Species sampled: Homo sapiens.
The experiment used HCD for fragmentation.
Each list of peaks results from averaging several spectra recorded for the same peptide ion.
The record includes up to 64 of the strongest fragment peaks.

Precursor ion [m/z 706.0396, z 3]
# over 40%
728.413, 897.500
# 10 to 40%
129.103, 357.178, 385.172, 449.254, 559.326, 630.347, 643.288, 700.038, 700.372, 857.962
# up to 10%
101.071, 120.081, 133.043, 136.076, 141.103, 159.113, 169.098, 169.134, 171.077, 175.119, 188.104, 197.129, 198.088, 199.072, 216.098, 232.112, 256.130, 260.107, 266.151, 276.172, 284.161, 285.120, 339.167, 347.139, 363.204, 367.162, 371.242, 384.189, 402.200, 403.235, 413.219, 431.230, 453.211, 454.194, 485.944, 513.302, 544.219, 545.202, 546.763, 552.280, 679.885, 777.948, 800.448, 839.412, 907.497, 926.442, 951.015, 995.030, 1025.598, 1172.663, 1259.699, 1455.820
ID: QSSVC[+57.0215]VPVSFKPAVC[+57.0215]VPVR
Est. probability: 0.99
Modifications: carbamidomethylation on C5 and carbamidomethylation on C15
Share of listed intensity explained: 83%
Peak labels:
101.071: a1
120.081: immonium F
133.043: immonium C(cam)
141.103: int PA-CO
169.098: int PA
169.134: int VP-CO
175.119: y1
188.104: a2
197.129: int VP
198.088: b2-H2O
199.072: b2-NH3
216.098: b2
232.112: int VC[+57.0215]-CO
260.107: int VC[+57.0215]
266.151: int PVS-H2O
276.172: int FK
284.161: int PVS
285.120: b3-H2O
347.139: int SVC[+57.0215]
363.204: int SFK
371.242: y3
384.189: b4-H2O
385.172: b4-NH3
402.200: b4
431.230: int PVSF
449.254: y8(2+)
513.302: y9(2+)
544.219: b5-H2O
545.202: b5-NH3
559.326: int PVSFK
630.347: y5
643.288: b6-H2O
679.885: y12(2+)
700.038: precursor-H2O(3+)
700.372: precursor-NH3(3+)
728.413: y13(2+)
777.948: y14(2+)
800.448: y7
839.412: b8-H2O
857.962: y15(2+)
897.500: y8
907.497: y16(2+)
926.442: b9-H2O
951.015: y17(2+)
1025.598: y9
1172.663: y10
1259.699: y11
1455.820: y13